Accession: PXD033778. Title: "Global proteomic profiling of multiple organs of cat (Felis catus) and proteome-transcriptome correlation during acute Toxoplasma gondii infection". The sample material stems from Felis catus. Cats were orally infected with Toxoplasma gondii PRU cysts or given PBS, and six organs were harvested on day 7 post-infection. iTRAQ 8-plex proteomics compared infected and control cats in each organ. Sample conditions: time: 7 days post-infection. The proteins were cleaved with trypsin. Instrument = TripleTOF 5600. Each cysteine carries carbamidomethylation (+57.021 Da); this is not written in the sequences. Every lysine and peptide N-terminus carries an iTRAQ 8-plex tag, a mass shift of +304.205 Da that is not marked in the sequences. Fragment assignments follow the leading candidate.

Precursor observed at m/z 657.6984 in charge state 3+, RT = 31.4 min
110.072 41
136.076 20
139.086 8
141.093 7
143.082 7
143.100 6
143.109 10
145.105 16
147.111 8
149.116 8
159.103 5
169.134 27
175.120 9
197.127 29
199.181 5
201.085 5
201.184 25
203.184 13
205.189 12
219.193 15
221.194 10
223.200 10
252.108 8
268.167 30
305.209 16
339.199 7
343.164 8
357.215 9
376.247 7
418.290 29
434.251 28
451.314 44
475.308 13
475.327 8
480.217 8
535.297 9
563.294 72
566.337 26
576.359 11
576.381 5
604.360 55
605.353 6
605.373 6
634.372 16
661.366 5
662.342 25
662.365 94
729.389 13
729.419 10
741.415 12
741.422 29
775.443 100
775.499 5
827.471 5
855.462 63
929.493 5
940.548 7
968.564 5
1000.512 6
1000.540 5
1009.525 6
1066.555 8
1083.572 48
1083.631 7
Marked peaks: 136.076 Y immonium, 305.209 cleaved tag, 339.199 internal-PVAA, 434.251 b1, 451.314 y1, 535.297 a2, 563.294 b2, 566.337 y2, 634.372 a3, 662.365 b3, 729.419 y3, 775.443 b4, 929.493 y5, 1000.512 y6
Peptide: EEVIPVAAEYDK
Probability correct: 0.99
Calculated monoisotopic mass: 1970.0822 Da; Precursor error: -4.5 ppm; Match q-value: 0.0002; Taxon: Felis catus; Observed mass: 1970.073 Da; Residues the ladder does not order: P5-V6, A8-E9